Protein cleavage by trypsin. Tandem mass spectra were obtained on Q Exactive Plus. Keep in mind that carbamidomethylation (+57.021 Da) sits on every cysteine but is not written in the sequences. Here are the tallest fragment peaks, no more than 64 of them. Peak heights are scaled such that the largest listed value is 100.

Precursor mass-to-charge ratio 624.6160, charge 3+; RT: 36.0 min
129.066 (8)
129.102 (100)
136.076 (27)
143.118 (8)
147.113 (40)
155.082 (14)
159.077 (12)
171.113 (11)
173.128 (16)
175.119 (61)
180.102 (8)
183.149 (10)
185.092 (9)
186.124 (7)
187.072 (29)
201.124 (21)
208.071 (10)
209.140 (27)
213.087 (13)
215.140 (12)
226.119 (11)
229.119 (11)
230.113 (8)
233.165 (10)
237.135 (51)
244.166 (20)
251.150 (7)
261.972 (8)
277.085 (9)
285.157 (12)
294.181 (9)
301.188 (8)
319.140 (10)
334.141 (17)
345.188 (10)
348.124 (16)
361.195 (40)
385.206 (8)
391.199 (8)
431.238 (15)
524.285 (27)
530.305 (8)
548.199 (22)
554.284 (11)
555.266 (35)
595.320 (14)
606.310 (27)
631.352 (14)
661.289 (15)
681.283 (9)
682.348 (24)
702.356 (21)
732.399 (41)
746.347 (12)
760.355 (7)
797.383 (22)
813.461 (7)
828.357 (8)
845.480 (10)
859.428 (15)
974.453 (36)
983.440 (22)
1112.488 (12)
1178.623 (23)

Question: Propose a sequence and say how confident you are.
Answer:
1. M[Oxidation]EAAEIVEGEDSAYSVR 0.99

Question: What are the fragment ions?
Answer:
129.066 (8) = ?
129.102 (100) = ?
136.076 (27) = imm. Y
143.118 (8) = ?
147.113 (40) = ?
155.082 (14) = ?
159.077 (12) = ?
171.113 (11) = ?
173.128 (16) = ?
175.119 (61) = y1
180.102 (8) = ?
183.149 (10) = ?
185.092 (9) = ?
186.124 (7) = ?
187.072 (29) = ?
201.124 (21) = ?
208.071 (10) = ?
209.140 (27) = ?
213.087 (13) = b2-CH4SO
215.140 (12) = ?
226.119 (11) = ?
229.119 (11) = ?
230.113 (8) = ?
233.165 (10) = ?
237.135 (51) = ?
244.166 (20) = ?
251.150 (7) = ?
261.972 (8) = ?
277.085 (9) = b2
285.157 (12) = ?
294.181 (9) = ?
301.188 (8) = ?
319.140 (10) = ?
334.141 (17) = ?
345.188 (10) = ?
348.124 (16) = b3
361.195 (40) = ?
385.206 (8) = internal AAEI
391.199 (8) = ?
431.238 (15) = ?
524.285 (27) = y4
530.305 (8) = ?
548.199 (22) = b5
554.284 (11) = ?
555.266 (35) = ?
595.320 (14) = y5
606.310 (27) = ?
631.352 (14) = ?
661.289 (15) = b6
681.283 (9) = ?
682.348 (24) = y6
702.356 (21) = ?
732.399 (41) = ?
746.347 (12) = ?
760.355 (7) = b7
797.383 (22) = y7
813.461 (7) = ?
828.357 (8) = ?
845.480 (10) = ?
859.428 (15) = ?
974.453 (36) = ?
983.440 (22) = y9
1112.488 (12) = y10
1178.623 (23) = ?

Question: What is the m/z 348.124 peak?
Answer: The ion b3 gives the peak at m/z 348.124; it corresponds to the first 3 residues (MEA), charge 1+.

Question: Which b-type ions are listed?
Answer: b2, b3, b5, b6 and b7.